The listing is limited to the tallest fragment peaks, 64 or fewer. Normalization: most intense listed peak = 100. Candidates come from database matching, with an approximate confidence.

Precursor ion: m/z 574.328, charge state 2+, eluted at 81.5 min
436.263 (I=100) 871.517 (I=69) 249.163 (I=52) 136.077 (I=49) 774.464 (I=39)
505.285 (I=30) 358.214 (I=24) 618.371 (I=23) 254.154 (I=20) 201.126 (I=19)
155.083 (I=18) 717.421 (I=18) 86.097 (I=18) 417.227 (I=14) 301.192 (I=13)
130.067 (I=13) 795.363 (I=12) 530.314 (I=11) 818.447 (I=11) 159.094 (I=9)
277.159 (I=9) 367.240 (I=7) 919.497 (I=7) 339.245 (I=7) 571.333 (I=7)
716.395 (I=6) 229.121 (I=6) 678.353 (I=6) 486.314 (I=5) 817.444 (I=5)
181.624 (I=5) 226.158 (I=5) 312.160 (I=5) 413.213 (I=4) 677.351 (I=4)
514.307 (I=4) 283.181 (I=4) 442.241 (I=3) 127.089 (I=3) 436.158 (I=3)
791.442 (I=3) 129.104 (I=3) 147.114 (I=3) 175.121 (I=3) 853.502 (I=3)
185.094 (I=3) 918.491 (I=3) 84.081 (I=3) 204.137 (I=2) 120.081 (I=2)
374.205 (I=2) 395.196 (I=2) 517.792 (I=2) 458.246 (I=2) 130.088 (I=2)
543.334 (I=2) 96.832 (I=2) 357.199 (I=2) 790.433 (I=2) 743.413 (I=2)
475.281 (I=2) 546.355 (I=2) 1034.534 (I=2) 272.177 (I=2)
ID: LYPGVIFGPGK
Est. probability: 99%
Termini: one end was not made by the enzyme
Stretches of unproven order: G4-V5
Assigned peaks: 147.11 -> y(1) | 204.14 -> y(2) | 301.19 -> y(3) | 358.21 -> y(4) | 505.29 -> y(5) | 618.37 -> y(6) | 774.46 -> y(8) | 871.52 -> y(9) | 436.26 -> y(9)(2+) | 517.79 -> y(10)(2+) | 277.16 -> b(2) | 129.10 -> y(1)-H2O | 130.09 -> y(1)-NH3 | 283.18 -> y(3)-H2O | 249.16 -> a(2) | 127.09 -> int PG-CO | 155.08 -> int PG | 254.15 -> int PGV | 367.24 -> int PGVI | 514.31 -> int PGVIF | 571.33 -> int PGVIFG | 84.08 -> Imm-K-NH3 | 86.10 -> Imm-L/I | 120.08 -> Imm-F | 136.08 -> Imm-Y

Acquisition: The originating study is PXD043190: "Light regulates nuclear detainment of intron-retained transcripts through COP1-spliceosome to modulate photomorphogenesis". Sample species: Arabidopsis thaliana. Sample details: genotype: DCS2 overexpression (YFP tag); treatment: immunoprecipitation bait DCS2 (YFP tag). The digestion used trypsin. The mass spectrometer used was Orbitrap Fusion, with HCD as the fragmentation method.